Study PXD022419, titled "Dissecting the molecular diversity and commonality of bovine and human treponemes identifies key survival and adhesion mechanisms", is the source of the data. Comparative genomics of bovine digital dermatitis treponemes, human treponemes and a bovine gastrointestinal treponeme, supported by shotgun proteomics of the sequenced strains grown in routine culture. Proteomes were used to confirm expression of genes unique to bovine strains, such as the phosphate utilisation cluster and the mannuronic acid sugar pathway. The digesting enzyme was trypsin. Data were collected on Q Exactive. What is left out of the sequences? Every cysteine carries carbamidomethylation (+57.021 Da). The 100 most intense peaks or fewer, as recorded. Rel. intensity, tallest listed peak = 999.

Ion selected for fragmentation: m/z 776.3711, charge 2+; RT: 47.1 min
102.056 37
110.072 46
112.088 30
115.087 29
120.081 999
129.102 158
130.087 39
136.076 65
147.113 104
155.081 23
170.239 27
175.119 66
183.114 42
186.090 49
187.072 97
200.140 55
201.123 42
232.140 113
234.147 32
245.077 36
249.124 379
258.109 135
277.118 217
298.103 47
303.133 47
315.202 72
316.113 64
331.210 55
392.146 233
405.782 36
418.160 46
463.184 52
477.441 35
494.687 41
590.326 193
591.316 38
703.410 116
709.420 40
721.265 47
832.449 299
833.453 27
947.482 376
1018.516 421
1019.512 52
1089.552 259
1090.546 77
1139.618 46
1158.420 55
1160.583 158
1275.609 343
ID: FEDAAADELGTTVGR, confident
Mods: none
Matched intensity: 80%
Cleavages seen: 11 of 14
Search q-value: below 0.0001
Source protein: DEAD/DEAH box helicase (FUT82_12490, A0AAE6M970)
Protein positions: 499-513
Measured neutral mass: 1550.728 Da
Order not shown by the fragments: F1-E2, G10-T12
Explained peaks:
mz,ion
120.081,Imm-F
1018.516,y_10
249.124,a_2
947.482,y_9
1275.609,y_13
832.449,y_8
1089.552,y_11
392.146,b_3
277.118,b_2
590.326,y_6
1160.583,y_12
258.109,internal DAA
703.410,y_7
232.140,y_2
187.072,internal DA
175.119,y_1
316.113,internal EDA
331.210,y_3
463.184,b_4
1019.512,y_10 iso1
298.103,internal EDA-H2O
201.123,internal TV
183.114,internal TV-H2O
102.056,Imm-E
245.077,internal ED
112.088,Imm-R-NH3
833.453,y_8 iso1